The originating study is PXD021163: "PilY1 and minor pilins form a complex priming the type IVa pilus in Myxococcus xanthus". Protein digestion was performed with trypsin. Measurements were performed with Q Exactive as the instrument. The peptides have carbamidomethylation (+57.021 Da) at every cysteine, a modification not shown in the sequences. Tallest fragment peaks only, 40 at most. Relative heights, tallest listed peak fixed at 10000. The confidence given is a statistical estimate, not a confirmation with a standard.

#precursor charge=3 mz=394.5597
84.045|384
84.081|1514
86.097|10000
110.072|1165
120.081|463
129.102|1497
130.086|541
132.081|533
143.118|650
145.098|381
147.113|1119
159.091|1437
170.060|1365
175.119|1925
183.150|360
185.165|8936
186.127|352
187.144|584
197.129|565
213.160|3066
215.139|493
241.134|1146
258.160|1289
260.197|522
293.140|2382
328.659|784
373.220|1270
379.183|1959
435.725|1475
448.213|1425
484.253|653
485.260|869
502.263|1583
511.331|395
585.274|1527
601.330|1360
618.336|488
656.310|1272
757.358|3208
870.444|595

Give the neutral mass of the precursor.
A neutral mass of 1180.657 Da follows from (m/z − 1.00728) × 3.

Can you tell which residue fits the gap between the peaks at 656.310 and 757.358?
Here the gap is 101.048, a match for threonine (T) with its residue mass of 101.048.

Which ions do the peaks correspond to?
m/z 175.119: y1
m/z 448.213: y4
m/z 585.274: y5
m/z 293.140: y5++
m/z 656.310: y6
m/z 328.659: y6++
m/z 757.358: y7
m/z 379.183: y7++
m/z 870.444: y8
m/z 435.725: y8++
m/z 485.260: y9++
m/z 213.160: b2
m/z 185.165: a2
m/z 187.144: internal-IT-CO
m/z 197.129: internal-IT-H2O
m/z 215.139: internal-IT
m/z 84.045: imm(E-H2O)
m/z 86.097: imm(L/I)
m/z 110.072: imm(H)

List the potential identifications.
VIVITAHGSER [very high]

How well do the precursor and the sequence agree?
Theoretical m/z 394.5594; mass error +0.7 ppm.

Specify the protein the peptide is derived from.
Sigma-54 dependent DNA-binding reponse regulator (MXAN_3811, Q1D5T0), residues 86 to 96.

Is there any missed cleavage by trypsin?
Zero missed sites.

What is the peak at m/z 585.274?
The m/z 585.274 peak is y5, meaning the last 5 residues (HGSER), charge 1+.